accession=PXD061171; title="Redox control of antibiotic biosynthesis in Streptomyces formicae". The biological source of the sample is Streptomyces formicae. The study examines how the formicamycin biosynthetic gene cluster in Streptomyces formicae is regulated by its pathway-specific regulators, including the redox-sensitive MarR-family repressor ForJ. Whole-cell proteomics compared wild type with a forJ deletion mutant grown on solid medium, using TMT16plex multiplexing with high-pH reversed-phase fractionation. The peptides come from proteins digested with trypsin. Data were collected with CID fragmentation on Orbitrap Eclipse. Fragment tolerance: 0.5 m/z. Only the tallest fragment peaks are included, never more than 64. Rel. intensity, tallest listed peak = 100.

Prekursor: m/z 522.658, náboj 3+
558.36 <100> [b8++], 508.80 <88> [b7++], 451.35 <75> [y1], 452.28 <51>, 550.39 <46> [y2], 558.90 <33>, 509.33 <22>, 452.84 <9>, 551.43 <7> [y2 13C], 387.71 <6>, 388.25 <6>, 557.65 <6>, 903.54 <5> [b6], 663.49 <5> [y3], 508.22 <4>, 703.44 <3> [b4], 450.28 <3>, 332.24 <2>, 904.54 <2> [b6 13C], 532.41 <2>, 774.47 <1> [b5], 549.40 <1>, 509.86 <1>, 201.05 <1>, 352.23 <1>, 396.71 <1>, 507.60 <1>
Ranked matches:
1. (+304.21)-MPAVAELVK(+304.21)	0.99
Modified residues: a TMTpro tag on the N-terminus and a TMTpro tag on K9 | Backbone bonds with an ion: 5 of 8 | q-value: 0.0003 | Species: Streptomyces formicae | Precursor neutral mass: 1564.952 Da | Residues the ladder does not order: M1-V4